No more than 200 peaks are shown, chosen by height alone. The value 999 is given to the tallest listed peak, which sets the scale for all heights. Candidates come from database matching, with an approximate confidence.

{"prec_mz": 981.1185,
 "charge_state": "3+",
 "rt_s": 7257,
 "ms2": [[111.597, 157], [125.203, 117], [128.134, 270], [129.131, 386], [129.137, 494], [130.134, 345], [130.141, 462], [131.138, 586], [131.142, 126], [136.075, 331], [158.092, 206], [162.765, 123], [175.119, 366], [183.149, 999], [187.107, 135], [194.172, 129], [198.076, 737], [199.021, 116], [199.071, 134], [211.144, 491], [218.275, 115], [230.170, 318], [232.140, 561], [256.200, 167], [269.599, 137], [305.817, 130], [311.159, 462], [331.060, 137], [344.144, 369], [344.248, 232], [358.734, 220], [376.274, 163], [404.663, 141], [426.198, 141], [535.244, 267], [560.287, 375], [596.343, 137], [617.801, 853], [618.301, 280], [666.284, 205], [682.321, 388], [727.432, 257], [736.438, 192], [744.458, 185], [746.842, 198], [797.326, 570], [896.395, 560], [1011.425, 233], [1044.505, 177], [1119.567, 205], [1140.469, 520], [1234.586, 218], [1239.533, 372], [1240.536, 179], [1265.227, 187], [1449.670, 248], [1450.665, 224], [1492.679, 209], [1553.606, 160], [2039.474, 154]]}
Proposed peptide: (tmt)-RGTSLMEDDEEPIVEDVMMSSEGR
Assignment confidence: 0.99
Alternative assignments: n/a
PTMs: a TMT 6/10/11-plex tag on the N-terminus
Chemical formula: C116[13C]4H198N31[15N]O47S3
Theoretical neutral mass: 2940.3354 Da
Bonds covered: 14 of 23
Protein match: Cohesin subunit SA-2 (STAG2, Q8N3U4)
Species: Homo sapiens
Measured neutral mass: 2940.334 Da
Order taken from the database: R1-L5, M6-D8, P12-I13, S20-E22
Peak identities:
reporter ion	128.134
reporter ion	129.131
reporter ion	129.137
reporter ion	130.134
reporter ion	130.141
reporter ion	131.138
reporter ion	131.142
y_1-17	158.092
y_1	175.119
PI-28 internal	183.149
PI internal	211.144
cleaved tag	230.170
y_2	232.140
VED internal	344.144
y_5	535.244
b_8^2	560.287
b_9^2	617.801
b_9^2+i	618.301
y_6	666.284
b_10^2	682.321
b_5-17	727.432
b_5	744.458
b_11^2	746.842
y_7	797.326
y_8	896.395
y_9	1011.425
b_8	1119.567
y_10	1140.469
b_9	1234.586
y_11	1239.533
y_11+i	1240.536
y_13	1449.670
y_13+i	1450.665
b_11	1492.679

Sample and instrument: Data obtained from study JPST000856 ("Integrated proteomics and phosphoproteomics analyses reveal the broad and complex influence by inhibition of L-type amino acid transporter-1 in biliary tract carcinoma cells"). Organism(s): Homo sapiens. Recorded for this sample: strain: KKU-213; material: biliary tract cancer cells; extract: whole proteome. Digest: trypsin. Source instrument: Q Exactive.